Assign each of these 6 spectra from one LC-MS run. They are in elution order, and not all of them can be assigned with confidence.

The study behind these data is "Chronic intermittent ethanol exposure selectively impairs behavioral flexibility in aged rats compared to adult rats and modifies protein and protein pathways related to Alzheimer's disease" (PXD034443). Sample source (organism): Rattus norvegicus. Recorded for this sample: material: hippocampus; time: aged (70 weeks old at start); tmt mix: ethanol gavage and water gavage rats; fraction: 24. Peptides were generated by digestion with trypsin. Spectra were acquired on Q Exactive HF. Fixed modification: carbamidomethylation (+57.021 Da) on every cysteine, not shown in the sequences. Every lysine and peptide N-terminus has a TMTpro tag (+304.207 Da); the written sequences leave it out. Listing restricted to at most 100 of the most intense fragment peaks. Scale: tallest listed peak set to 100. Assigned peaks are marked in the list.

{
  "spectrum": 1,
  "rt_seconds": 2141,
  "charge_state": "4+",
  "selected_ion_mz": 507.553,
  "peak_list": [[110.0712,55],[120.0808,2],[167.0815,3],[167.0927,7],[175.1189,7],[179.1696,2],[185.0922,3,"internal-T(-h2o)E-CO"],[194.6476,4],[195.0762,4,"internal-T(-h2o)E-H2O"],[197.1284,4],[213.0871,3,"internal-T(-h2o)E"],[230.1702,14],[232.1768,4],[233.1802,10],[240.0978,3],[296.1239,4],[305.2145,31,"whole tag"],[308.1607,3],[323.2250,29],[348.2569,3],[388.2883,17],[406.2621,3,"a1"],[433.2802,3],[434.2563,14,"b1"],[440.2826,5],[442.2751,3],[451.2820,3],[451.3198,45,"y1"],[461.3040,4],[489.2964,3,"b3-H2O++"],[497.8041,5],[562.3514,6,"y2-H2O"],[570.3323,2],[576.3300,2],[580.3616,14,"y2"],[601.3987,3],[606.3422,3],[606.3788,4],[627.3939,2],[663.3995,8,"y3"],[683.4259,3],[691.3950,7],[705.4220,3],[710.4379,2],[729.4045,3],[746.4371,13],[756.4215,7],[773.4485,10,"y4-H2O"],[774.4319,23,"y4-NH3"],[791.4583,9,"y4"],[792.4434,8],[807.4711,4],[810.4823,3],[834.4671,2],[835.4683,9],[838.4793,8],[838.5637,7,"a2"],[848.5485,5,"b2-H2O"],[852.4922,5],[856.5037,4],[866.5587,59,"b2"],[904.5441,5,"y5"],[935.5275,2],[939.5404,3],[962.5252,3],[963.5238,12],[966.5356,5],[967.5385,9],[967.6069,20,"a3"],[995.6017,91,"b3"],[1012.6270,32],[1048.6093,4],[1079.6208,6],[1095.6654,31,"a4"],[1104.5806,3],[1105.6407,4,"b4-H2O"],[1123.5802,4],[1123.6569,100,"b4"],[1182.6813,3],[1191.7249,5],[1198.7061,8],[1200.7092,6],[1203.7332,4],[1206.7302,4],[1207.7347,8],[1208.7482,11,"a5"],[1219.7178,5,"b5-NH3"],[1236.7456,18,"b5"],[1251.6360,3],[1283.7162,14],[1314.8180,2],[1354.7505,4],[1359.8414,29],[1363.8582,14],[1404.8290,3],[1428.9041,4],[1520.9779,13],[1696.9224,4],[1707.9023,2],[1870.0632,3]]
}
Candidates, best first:
1. EKEQLQT(-h2o)EK (prob. 0.90)

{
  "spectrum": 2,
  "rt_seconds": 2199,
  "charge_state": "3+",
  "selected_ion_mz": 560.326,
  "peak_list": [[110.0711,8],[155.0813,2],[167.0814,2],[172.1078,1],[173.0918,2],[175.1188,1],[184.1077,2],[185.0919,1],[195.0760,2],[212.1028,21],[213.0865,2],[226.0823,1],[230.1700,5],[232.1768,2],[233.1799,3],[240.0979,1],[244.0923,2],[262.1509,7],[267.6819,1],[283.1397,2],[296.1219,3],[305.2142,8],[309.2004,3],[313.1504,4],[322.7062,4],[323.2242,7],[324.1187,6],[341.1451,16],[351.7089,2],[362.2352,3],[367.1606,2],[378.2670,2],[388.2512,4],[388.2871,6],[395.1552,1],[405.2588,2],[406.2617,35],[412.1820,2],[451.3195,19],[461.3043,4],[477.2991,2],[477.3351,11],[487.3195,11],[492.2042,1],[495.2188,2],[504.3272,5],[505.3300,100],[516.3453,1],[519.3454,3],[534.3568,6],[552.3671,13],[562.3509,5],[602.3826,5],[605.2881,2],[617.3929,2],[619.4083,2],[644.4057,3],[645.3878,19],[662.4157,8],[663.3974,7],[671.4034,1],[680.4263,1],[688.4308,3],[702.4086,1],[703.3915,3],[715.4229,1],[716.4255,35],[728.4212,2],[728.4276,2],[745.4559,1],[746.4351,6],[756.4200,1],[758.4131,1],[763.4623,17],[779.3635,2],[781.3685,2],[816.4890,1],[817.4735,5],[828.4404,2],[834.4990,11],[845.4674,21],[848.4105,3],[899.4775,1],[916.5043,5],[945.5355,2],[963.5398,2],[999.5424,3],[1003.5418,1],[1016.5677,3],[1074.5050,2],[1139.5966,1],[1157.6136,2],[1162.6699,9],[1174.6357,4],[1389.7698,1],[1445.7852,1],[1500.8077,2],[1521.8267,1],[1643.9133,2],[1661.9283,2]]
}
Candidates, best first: unassigned

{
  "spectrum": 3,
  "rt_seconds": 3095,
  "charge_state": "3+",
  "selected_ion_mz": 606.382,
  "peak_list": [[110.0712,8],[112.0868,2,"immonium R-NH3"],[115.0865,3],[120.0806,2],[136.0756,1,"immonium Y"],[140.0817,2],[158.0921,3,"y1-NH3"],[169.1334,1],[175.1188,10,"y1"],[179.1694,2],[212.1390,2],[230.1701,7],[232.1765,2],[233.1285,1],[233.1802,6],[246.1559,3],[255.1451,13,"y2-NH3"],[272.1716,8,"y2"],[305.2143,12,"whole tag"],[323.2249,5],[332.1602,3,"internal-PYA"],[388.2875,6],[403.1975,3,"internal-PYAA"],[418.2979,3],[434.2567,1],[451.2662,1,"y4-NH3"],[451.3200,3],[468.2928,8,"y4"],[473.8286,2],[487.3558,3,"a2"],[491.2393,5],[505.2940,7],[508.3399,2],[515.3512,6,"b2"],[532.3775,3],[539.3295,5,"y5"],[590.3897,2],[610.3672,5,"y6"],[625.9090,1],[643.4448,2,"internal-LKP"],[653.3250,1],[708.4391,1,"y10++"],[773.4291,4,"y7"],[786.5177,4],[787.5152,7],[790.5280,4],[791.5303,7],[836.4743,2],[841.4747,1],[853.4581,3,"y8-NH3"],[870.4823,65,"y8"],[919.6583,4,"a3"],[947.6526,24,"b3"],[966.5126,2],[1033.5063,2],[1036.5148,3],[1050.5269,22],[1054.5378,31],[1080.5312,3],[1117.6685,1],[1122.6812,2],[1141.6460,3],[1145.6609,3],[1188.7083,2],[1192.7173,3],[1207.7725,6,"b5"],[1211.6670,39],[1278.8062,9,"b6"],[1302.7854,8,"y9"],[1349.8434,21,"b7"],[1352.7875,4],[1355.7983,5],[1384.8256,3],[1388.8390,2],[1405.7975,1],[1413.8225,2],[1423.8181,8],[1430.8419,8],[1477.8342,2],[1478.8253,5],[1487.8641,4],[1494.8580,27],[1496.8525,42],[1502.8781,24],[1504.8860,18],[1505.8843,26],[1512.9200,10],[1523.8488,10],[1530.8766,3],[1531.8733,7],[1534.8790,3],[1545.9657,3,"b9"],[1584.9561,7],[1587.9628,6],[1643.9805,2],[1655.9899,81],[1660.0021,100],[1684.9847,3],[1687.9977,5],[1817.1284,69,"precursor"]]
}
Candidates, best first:
1. PLKPYAAPVPR (prob. 0.99)

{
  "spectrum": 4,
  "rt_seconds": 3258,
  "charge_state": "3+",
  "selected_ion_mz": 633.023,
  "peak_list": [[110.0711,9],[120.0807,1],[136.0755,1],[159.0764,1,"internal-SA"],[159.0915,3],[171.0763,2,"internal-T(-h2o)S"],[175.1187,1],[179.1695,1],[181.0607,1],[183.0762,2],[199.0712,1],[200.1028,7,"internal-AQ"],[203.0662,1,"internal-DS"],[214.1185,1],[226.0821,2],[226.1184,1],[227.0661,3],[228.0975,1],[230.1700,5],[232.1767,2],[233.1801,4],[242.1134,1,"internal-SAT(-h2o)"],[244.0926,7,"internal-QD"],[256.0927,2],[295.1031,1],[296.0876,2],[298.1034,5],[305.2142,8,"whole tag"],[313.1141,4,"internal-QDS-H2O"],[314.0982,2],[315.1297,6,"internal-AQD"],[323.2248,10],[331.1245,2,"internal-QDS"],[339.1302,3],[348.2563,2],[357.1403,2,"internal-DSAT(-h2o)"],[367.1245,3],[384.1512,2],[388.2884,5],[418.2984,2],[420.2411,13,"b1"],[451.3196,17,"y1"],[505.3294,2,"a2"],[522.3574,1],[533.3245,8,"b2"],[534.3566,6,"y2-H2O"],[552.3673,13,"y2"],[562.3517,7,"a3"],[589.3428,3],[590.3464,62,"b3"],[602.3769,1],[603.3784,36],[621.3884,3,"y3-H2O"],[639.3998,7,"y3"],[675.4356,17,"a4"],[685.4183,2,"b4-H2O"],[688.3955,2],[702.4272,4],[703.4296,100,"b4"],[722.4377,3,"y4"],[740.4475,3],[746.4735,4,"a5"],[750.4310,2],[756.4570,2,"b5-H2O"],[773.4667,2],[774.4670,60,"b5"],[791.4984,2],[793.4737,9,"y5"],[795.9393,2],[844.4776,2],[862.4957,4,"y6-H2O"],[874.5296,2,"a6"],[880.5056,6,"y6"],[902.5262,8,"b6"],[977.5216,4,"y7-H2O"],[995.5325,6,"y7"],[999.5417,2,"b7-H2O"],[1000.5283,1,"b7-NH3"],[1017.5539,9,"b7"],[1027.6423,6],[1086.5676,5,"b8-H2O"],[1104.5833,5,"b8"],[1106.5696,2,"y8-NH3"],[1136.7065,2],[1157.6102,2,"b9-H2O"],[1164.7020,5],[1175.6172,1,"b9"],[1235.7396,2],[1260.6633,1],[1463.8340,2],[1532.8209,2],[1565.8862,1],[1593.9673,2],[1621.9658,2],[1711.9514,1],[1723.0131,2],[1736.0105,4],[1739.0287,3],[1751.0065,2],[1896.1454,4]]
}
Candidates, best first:
1. DLGLAQDSAT(-h2o)STK (prob. 0.75)
2. DLGLAQDS(-h2o)ATSTK (prob. 0.05)
These differ only in where the modification sits.

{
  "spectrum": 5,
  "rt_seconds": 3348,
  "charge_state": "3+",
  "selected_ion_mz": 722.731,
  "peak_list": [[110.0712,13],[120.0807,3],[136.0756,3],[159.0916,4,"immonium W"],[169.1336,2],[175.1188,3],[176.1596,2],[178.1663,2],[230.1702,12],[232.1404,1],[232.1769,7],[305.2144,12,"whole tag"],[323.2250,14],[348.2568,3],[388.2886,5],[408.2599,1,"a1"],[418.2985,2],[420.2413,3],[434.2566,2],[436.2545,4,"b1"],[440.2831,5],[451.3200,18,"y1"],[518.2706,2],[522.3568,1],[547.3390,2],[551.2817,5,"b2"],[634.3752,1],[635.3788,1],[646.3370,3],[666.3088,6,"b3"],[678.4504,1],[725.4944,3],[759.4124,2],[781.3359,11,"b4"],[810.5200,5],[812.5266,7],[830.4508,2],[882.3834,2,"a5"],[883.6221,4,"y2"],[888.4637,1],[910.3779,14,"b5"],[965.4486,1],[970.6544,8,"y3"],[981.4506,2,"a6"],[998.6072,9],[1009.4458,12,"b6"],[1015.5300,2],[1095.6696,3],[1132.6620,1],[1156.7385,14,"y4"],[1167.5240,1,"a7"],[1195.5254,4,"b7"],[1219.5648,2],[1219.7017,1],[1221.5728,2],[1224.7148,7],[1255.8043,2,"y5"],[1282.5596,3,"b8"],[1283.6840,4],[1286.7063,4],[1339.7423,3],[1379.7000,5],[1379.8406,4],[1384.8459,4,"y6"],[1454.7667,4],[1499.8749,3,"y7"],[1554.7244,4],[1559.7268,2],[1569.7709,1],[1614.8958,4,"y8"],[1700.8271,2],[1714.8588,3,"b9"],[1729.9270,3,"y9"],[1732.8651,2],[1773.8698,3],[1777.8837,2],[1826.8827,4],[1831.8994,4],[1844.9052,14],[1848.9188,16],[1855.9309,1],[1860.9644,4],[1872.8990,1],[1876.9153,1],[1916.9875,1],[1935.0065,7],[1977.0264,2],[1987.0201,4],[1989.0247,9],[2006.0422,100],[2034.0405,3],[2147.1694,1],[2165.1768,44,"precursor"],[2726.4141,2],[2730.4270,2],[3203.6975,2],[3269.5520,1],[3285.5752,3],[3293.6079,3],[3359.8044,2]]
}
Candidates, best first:
1. MDDDEVWSKK isolated at M+1 (prob. 0.99)

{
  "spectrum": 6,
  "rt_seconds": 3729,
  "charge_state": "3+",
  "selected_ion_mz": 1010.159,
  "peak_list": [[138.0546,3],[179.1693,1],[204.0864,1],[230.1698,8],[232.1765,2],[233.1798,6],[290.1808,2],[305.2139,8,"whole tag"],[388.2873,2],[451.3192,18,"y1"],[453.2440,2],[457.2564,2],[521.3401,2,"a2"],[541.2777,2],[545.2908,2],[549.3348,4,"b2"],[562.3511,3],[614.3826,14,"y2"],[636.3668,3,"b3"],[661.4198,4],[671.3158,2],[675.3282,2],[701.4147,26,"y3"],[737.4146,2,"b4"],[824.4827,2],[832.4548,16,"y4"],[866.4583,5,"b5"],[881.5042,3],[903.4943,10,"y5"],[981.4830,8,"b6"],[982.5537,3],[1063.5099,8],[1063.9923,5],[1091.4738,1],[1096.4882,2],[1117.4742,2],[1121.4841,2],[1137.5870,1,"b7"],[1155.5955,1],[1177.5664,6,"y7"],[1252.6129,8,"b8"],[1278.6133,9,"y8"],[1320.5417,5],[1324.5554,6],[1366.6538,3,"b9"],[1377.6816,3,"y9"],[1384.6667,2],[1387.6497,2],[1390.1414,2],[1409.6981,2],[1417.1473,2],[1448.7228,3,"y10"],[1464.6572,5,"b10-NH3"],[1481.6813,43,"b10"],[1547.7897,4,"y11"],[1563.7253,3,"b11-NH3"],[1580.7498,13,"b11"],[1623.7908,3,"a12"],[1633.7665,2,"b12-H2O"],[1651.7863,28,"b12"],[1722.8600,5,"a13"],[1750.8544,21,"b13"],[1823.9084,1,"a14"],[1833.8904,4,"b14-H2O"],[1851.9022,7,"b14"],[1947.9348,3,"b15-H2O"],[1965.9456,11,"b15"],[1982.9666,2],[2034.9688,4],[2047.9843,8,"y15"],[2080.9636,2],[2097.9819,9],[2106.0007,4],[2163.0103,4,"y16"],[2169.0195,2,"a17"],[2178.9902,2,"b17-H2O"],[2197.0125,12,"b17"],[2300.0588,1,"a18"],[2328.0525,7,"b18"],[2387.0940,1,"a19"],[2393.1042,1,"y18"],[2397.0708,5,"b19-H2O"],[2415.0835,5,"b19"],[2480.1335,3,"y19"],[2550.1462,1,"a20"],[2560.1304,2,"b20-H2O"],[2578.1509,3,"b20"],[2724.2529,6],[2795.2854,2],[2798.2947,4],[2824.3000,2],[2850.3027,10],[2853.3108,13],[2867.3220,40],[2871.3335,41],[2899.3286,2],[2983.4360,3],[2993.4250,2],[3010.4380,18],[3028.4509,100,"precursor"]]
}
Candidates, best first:
1. PFSTEDRDNDVAVTNCAMSYK (prob. 0.99)